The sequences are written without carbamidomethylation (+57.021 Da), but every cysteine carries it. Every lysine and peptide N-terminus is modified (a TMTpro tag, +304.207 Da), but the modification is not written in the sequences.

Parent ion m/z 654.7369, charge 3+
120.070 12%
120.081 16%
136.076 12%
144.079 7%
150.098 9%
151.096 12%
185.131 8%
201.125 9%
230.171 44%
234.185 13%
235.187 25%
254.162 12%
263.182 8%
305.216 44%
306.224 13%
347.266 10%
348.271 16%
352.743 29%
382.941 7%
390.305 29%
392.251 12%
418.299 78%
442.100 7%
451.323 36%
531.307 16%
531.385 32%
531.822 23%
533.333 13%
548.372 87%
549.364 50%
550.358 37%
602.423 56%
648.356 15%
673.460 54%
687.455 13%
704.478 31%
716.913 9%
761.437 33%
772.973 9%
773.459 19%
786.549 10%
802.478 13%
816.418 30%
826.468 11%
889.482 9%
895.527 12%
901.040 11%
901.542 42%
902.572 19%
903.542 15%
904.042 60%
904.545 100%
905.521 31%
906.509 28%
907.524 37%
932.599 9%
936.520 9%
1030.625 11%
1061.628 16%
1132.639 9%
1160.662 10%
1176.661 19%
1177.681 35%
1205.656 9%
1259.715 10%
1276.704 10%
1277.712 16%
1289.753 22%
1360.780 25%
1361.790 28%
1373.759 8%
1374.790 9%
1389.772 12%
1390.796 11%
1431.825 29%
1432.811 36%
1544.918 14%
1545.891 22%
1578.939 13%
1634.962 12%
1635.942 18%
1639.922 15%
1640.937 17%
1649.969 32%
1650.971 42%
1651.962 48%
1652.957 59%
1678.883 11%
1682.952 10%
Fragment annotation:
451.32: y1
548.37: y2
704.48: y3
352.74: y3^2
932.60: y5
1061.63: y6
1176.66: y7
1289.75: y8
1360.78: y9
1431.83: y10
1544.92: y11
418.30: b1
531.39: b2
602.42: b3
673.46: b4
786.55: b5
1030.63: b7
687.46: y3-NH3
802.48: y4-NH3
390.31: a1
305.22: intact tag
1361.79: y9 iso1
Ranked matches: {"LLAAIDEIDRPK": "very strong, 99%"}
Mods: only the fixed ones
Formula: C76[13C]14H154N18[15N]4O25
Calculated monoisotopic mass: 1961.1807 Da
Error: +4.2 ppm
Protein's organism: Mus musculus
Observed mass: 1961.189 Da
Order taken from the database: I8-D9

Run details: Species: Mus musculus. Sample conditions: material: medial prefrontal cortex. Enzyme: trypsin. The experiment used Orbitrap Fusion Lumos as its mass spectrometer.